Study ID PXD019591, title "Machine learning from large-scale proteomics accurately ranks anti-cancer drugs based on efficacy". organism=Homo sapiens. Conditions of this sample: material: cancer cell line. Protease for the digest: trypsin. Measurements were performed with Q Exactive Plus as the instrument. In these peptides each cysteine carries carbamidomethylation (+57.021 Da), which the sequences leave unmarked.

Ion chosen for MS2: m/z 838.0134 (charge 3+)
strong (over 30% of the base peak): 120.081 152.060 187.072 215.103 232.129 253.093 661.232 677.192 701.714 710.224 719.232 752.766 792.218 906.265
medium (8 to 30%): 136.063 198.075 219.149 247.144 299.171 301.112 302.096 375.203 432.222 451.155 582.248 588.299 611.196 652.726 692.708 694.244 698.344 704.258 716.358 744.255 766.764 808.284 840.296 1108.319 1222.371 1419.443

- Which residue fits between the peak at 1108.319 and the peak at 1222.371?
  The separation is 114.052, consistent with asparagine (N) at residue mass 114.043.

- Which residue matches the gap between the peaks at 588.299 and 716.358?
  That is a gap of 128.059, so it matches glutamine (Q) (residue mass 128.059).

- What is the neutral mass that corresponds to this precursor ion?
  By the relation M = (m/z − 1.00728) × 3, M is 2511.018 Da.

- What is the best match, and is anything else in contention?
  HDS(+79.97)EQDNSDNNTIFVQGLGENV
How sure: 99%
Runners-up: none

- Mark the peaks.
  b12-H2O++ (710.224); b12++ (719.232); b2 (253.093); internal GE (187.072); y2 (232.129); imm(F) (120.081); b6 (792.218); b7 (906.265); y2-NH3 (215.103); b5 (677.192); b12-H2O (1419.443); internal GEN (301.112); b9 (1108.319); y7-H2O (698.344); y6 (588.299); b4-H3PO4 (451.155); b13-H2O++ (766.764); internal FV-CO (219.149); b6-H3PO4 (694.244); internal FVQG (432.222); b14-H2O++ (840.296); y7 (716.358); b10 (1222.371); internal QGL (299.171); b7-H3PO4 (808.284); internal FV (247.144); internal FVQ (375.203)

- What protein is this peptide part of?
  RNA-binding protein FUS (FUS, P35637), residues 275 to 296.

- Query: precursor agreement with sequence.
  Compared with the calculated m/z (838.0135), the error amounts to -0.1 ppm.